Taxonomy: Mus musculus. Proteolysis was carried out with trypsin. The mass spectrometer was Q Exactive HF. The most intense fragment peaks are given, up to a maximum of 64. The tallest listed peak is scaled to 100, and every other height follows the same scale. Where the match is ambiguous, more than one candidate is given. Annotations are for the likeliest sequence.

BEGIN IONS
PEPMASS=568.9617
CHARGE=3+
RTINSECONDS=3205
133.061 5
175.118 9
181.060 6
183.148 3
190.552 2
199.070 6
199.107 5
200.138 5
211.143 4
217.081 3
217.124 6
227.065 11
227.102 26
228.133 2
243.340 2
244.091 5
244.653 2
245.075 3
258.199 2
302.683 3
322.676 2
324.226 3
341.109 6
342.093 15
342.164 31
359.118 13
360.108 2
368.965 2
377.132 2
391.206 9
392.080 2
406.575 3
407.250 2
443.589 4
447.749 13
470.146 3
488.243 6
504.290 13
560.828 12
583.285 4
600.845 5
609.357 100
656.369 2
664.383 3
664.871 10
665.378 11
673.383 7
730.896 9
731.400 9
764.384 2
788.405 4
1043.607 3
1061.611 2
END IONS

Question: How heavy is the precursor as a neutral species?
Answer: 1703.863 Da, where the mass equals 3 times (m/z − 1.00728).

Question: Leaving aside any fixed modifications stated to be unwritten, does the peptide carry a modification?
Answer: Nope.

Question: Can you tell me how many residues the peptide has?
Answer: The peptide has 14 residues.

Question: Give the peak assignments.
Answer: y1 +R at 175.12; y4 +PSE at 488.24; y5++ +R at 322.68; y7++ +IH at 447.75; y8++ +L at 504.29; y9++ +L at 560.83; y10++ +P at 609.36; y11++ +Q at 673.38; y12++ +D at 730.90; y13++ +D at 788.41; b2 +ED at 245.08; y6-NH3 at 764.38; y10-NH3++ at 600.85; y11-H2O++ at 664.38; y11-NH3++ at 664.87; b2-H2O at 227.07; b3-H2O at 342.09; b4-H2O at 470.15; a2 at 217.08; internal PL-CO at 183.15; internal PL at 211.14; internal DQ at 244.09; internal PLL at 324.23; internal DDQ at 359.12; internal IHR at 407.25; y11-NH3++ 13C at 665.38; y12++ 13C at 731.40

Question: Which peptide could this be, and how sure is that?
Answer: EDDQPLLIHRPSER
ID confidence: firm

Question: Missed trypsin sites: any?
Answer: Zero missed sites.

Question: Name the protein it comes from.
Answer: Piwi-like protein 2 (Piwil2, Q8CDG1), residues 464 to 477.

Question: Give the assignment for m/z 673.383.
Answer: At m/z 673.383 the ion is y11++, which denotes the last 11 residues (QPLLIHRPSER), charge 2+.